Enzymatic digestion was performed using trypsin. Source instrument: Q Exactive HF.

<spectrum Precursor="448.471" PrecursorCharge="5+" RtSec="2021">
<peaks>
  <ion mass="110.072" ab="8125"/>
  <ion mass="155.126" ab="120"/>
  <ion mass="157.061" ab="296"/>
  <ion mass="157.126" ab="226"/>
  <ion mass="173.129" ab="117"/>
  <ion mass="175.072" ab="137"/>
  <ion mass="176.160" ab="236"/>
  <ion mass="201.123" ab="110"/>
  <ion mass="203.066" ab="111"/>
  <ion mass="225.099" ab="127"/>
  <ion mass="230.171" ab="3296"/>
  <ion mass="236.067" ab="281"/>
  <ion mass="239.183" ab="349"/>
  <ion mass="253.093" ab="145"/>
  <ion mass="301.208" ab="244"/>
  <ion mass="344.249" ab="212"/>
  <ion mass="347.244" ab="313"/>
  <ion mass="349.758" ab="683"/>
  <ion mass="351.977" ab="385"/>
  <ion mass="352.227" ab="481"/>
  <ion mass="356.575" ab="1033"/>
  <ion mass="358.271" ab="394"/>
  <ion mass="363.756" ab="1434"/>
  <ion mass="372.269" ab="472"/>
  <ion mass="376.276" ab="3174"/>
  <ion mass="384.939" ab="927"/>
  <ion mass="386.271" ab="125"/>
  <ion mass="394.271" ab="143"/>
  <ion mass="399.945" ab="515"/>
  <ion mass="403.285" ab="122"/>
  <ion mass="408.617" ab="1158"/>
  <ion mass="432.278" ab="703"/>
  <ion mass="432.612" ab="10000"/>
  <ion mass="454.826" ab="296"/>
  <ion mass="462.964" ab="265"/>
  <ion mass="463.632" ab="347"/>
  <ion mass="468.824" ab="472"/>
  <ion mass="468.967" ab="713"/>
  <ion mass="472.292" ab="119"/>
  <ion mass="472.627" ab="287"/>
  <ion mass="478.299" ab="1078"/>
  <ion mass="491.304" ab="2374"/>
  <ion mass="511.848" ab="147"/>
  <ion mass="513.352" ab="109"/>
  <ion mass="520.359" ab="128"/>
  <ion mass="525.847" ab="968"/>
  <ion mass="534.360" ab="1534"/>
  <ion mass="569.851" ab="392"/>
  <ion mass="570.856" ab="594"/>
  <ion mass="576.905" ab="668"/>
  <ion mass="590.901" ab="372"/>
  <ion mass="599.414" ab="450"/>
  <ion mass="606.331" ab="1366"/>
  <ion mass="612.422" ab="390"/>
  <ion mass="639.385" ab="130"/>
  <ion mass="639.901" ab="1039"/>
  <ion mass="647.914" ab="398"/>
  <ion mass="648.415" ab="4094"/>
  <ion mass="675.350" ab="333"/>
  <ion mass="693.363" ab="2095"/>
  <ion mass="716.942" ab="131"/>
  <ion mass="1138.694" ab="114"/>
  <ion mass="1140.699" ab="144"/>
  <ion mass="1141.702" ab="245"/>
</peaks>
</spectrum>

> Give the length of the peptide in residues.
It contains 13 residues.

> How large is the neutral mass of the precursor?
Applying (m/z − 1.00728) × 5 yields 2237.319 Da.

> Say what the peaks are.
376.276 → y1
491.304 → y2
606.331 → y3
693.363 → y4
386.271 → b1
372.269 → b2++
534.360 → b5++
356.575 → b5+++
590.901 → b6++
394.271 → b6+++
648.415 → b7++
432.612 → b7+++
716.942 → b8++
478.299 → b8+++
675.350 → y4-H2O
363.756 → b2-NH3++
468.824 → b4-NH3++
525.847 → b5-NH3++
639.901 → b7-NH3++
173.129 → internal LS-CO
175.072 → internal SD-CO
201.123 → internal LS
203.066 → internal SD
225.099 → internal DH-CO
253.093 → internal DH
110.072 → imm(H)
230.171 → tag ion

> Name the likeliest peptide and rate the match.
[+229.1629]-RK[+229.1629]PLNIDHLSDDK[+229.1629], firm

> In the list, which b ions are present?
b1, b2, b5, b6, b7 and b8.

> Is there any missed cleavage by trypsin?
1, on the C-terminal side of R1.

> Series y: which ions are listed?
y1, y2, y3 and y4.